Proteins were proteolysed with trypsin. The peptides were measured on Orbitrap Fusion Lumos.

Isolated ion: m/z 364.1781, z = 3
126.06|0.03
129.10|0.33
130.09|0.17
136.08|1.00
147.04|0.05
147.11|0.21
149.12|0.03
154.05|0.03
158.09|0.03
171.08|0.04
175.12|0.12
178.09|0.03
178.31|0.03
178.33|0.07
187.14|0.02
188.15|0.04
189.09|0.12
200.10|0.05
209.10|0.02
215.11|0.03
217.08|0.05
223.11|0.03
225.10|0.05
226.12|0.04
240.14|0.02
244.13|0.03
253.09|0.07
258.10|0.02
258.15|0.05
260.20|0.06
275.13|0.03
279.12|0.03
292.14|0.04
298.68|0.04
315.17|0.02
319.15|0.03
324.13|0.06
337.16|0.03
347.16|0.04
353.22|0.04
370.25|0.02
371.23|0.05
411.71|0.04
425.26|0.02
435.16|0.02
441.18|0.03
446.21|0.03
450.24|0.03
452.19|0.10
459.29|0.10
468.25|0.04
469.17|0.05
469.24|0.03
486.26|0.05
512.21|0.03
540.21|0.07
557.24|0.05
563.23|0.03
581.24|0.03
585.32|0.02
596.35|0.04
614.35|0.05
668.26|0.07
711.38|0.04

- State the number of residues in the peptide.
  The peptide has 9 residues.

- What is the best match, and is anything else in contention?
  YSEDHAQIK (99%)

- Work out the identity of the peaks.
  129.10 y1-18 | 130.09 y1-17 | 136.08 Imm-Y | 147.11 y1 | 189.09 internal SE-28 | 200.10 internal AQ | 209.10 internal HA | 217.08 internal SE | 223.11 a2 | 225.10 internal DH-28 | 253.09 internal DH | 260.20 y2 | 298.68 y5(2+) | 324.13 internal DHA | 337.16 internal HAQ | 370.25 y3-18 | 371.23 y3-17 | 411.71 y7-18(2+) | 450.24 internal HAQI | 452.19 internal DHAQ | 459.29 y4 | 469.17 internal SEDH | 596.35 y5 | 711.38 y6

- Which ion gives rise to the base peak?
  That's Imm-Y at m/z 136.08, in other words the immonium ion of tyrosine.